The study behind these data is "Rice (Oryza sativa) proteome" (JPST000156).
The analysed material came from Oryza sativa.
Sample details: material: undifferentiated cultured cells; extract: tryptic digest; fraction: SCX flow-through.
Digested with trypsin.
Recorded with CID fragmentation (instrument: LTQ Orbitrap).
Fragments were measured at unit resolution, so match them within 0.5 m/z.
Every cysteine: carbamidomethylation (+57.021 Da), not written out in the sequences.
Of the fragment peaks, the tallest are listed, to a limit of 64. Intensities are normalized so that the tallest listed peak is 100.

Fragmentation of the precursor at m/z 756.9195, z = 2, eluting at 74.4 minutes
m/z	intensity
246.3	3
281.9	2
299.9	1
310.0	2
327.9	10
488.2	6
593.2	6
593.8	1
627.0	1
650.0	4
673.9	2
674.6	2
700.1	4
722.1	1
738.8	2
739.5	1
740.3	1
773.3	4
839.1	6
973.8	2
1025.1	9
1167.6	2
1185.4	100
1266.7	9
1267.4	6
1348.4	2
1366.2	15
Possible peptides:
1. (+42.01)-ATIPDSLVWELVK 99%
Mods: acetylation on the N-terminus | Chemical formula: C71H113N15O21 | Theoretical neutral mass: 1511.8235 Da | Precursor error: +0.6 ppm | Bonds covered: 8 of 12 | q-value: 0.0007 | Source protein: Os01g0706500 protein (Os01g0706500, A0A0P0V753) | Position in protein: 2-14
Peak identities: 299.9: a3 | 310.0: b3-H2O | 327.9: b3 | 488.2: y4 | 593.2: y10++ | 627.0: b6 | 650.0: y11++ | 673.9: y5 | 700.1: y12++ | 722.1: b7-H2O | 740.3: b7 | 773.3: y6 | 839.1: b8 | 1025.1: b9 | 1185.4: y10 | 1267.4: b11 | 1348.4: b12-H2O